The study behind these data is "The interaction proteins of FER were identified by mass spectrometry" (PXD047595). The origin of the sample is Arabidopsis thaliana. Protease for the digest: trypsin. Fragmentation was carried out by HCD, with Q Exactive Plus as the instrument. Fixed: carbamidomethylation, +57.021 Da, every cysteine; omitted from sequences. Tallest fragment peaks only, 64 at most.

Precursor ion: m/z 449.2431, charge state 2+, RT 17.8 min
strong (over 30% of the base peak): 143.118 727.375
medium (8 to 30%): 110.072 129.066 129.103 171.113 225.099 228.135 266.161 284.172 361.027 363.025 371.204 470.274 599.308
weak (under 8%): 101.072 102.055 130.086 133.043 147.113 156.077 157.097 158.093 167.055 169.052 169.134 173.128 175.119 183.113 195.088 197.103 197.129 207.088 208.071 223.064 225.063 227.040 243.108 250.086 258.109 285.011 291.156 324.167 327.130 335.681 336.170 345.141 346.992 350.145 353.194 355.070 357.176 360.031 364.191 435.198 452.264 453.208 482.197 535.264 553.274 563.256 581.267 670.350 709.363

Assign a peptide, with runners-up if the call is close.
AVGAEVSHK (very high)

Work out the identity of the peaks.
147.113 y1
284.172 y2
371.204 y3
470.274 y4
670.350 y6
335.681 y6^2
727.375 y7
364.191 y7^2
171.113 b2
228.135 b3
129.103 y1-H2O
130.086 y1-NH3
266.161 y2-H2O
353.194 y3-H2O
452.264 y4-H2O
291.156 y5-H2O^2
709.363 y7-H2O
143.118 a2
101.072 int GA-CO
129.066 int GA
157.097 int VG
197.103 int SH-CO
207.088 int SH-H2O
225.099 int SH
258.109 int GAE
324.167 int VSH
357.176 int VGAE
453.208 int EVSH
102.055 immonium E
110.072 immonium H

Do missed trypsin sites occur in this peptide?
Zero missed sites.

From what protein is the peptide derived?
Mitochondrial outer membrane protein porin 1 (VDAC1, Q9SRH5), residues 197 to 205; the same sequence is also encoded elsewhere (other genes: 1).

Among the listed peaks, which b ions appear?
b2 and b3.

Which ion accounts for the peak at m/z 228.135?
The peak at m/z 228.135 is b3: the first 3 residues (AVG), charge 1+.